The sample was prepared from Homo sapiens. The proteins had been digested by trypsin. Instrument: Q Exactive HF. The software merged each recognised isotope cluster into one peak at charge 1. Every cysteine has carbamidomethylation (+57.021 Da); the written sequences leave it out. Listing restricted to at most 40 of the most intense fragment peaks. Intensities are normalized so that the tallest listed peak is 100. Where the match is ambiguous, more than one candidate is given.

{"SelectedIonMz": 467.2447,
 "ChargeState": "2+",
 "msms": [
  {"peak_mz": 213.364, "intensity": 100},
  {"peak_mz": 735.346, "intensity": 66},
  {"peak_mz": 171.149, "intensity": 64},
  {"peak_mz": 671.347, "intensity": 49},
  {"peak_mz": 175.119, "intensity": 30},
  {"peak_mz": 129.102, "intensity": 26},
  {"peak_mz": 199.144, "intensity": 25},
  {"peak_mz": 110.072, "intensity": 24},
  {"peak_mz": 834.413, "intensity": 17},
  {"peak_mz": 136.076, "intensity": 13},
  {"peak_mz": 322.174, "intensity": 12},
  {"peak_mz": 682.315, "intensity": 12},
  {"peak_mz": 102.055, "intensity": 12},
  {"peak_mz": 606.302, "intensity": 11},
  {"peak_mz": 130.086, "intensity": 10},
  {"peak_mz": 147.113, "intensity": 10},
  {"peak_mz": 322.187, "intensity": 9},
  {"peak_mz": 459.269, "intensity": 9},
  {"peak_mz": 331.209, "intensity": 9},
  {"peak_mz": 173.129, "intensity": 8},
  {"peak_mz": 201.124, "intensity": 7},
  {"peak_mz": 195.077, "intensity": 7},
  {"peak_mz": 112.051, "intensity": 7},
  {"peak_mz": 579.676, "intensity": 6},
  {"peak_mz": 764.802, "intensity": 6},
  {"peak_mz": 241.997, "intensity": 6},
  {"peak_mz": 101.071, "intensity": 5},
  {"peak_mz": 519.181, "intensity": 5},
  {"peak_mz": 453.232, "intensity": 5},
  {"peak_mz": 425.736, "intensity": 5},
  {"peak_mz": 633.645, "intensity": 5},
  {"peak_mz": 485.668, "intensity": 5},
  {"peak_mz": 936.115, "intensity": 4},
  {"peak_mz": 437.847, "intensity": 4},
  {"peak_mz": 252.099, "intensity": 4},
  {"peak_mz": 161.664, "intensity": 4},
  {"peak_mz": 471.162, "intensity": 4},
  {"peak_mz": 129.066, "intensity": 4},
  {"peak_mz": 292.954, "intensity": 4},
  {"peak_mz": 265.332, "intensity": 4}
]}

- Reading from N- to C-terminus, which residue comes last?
  R = arginine.

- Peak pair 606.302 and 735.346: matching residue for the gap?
  The interval measures 129.044 and matches glutamate (E), residue mass 129.043.

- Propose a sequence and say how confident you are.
  VVEM(ox)QGVR (firm, 99%)

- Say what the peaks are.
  {"y_6": 735.346, "a_2": 171.149, "y_6-CH4SO": 671.347, "y_1": 175.119, "b_2": 199.144, "y_7": 834.413, "immonium E": 102.055, "y_5": 606.302, "y_4": 459.269, "y_3": 331.209, "immonium Q": 101.071}

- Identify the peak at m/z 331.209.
  The ion y_3 gives the peak at m/z 331.209; it corresponds to the last 3 residues (GVR), charge 1+.

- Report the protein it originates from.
  Dyslexia-associated protein KIAA0319-like protein (KIAA0319L, Q8IZA0), residues 548 to 555.

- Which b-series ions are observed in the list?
  b2.